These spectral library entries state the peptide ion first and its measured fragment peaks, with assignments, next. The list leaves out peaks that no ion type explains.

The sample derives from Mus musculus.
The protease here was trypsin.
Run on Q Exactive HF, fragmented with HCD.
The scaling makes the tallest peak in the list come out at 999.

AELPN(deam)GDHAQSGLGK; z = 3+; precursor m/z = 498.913
101.072 167 imm(Q)
102.055 250 imm(E)
110.072 331 imm(H)
129.102 680 y1-H2O
130.086 374 y1-NH3
147.113 610 y1
173.092 618 a2
186.124 177 y2-H2O
201.087 999 b2
204.134 777 y2
228.134 258 internal-GLG
385.137 115 internal-PN(deam)GD
394.524 327 y12³⁺
542.755 502 y11²⁺
591.281 984 y12²⁺
660.369 132 y7
797.423 96 y8
969.470 107 y10
1084.497 173 y11
Reliability: 0.99

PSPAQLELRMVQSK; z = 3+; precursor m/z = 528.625
101.071 149 imm(Q)
102.056 43 imm(E)
129.102 228 y1-H2O
130.087 141 y1-NH3
141.102 193 internal-PA-CO
147.113 203 y1
157.097 894 a2
167.081 77 b2-H2O
169.097 175 internal-PA
185.092 615 b2
200.103 43 internal-AQ
216.134 60 y2-H2O
234.145 268 y2
256.129 38 internal-SPA
297.156 218 internal-PAQ
344.192 59 y3-H2O
345.174 67 y3-NH3
362.204 81 y3
384.190 43 internal-SPAQ
410.241 42 internal-PAQL
431.253 129 y7²⁺
461.270 44 y4
467.263 478 y12³⁺
539.284 41 internal-PAQLE
552.315 102 y9²⁺
607.344 69 y10-H2O²⁺
607.836 145 y10-NH3²⁺
616.346 285 y10²⁺
651.864 438 y11²⁺
691.388 46 y12-H2O²⁺
691.878 88 y12-NH3²⁺
700.391 999 y12²⁺
735.401 39 y13-NH3²⁺
743.907 379 y13²⁺
748.418 60 y6
844.467 37 y7-NH3
861.502 93 y7
990.543 169 y8
1103.624 170 y9
1214.655 40 y10-NH3
1231.684 80 y10
1302.727 63 y11
Reliability: 0.99

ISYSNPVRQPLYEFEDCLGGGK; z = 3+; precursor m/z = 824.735
101.071 220 imm(Q)
120.081 313 imm(F)
129.102 323 y1-H2O
130.087 142 y1-NH3
136.076 999 imm(Y)
147.113 317 y1
173.129 350 a2
187.108 204 y2-NH3
201.123 374 b2
223.107 115 internal-SY-CO
251.102 120 internal-SY
261.155 120 y3
318.178 300 y4
346.176 175 b3-H2O
523.276 103 b9²⁺
534.274 194 y6
649.299 241 y7
778.340 264 y8
856.404 92 y15²⁺
856.905 105 y15²⁺ iso1
917.479 118 b8
925.407 391 y9
954.474 939 y17²⁺
1011.495 226 y18²⁺
1028.529 143 b9-NH3
1036.450 108 y10-H2O
1045.545 206 b9
1054.453 315 y10
1055.008 363 y19²⁺
1055.502 583 y19²⁺ iso1
1136.551 292 y20²⁺
1180.067 327 y21²⁺
1217.513 389 y11
Reliability: 0.99

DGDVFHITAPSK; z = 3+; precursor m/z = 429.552
110.072 864 imm(H)
120.081 710 imm(F)
129.102 584 y1-H2O
130.086 436 y1-NH3
141.102 96 internal-AP-CO
145.061 616 a2
147.113 643 y1
157.097 78 y3-H2O²⁺
166.102 90 y3²⁺
169.097 113 internal-AP
173.056 624 b2
185.092 139 internal-PS
216.135 92 y2-H2O
223.155 140 internal-HI-CO
234.145 245 y2
251.151 111 internal-HI
257.138 144 internal-FH-CO
285.135 449 internal-FH
288.082 236 b3
313.187 111 y3-H2O
331.197 999 y3
377.216 866 y7²⁺
384.201 168 internal-VFH
398.219 78 internal-FHI
402.234 253 y4
423.236 100 internal-HITA
450.750 480 y8²⁺
503.282 515 y5
557.799 172 y10²⁺
586.304 102 y11²⁺
616.367 677 y6
753.423 290 y7
900.494 111 y8
Reliability: 0.99

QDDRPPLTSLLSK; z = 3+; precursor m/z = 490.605
101.071 262 a1
129.102 685 y1-H2O
130.086 460 y1-NH3
147.113 668 y1
173.129 274 internal-SL-CO
183.113 105 internal-SL-H2O
201.124 330 internal-SL
216.134 118 y2-H2O
234.145 473 y2
249.602 126 b4-NH3²⁺
284.161 97 internal-LTS-H2O
298.127 158 b5-NH3²⁺
302.172 106 internal-LTS
347.229 192 y3
460.313 117 y4
484.601 777 prec-H2O³⁺
496.742 190 b9-H2O²⁺
498.195 999 b4-NH3
547.350 243 y5
553.288 130 b10-H2O²⁺
553.788 131 b10-H2O²⁺ iso1
595.248 483 b5-NH3
613.860 134 y11²⁺
648.395 507 y6
671.379 189 y12²⁺
761.481 86 y7
805.379 179 b7-NH3
858.527 70 y8
Reliability: 0.99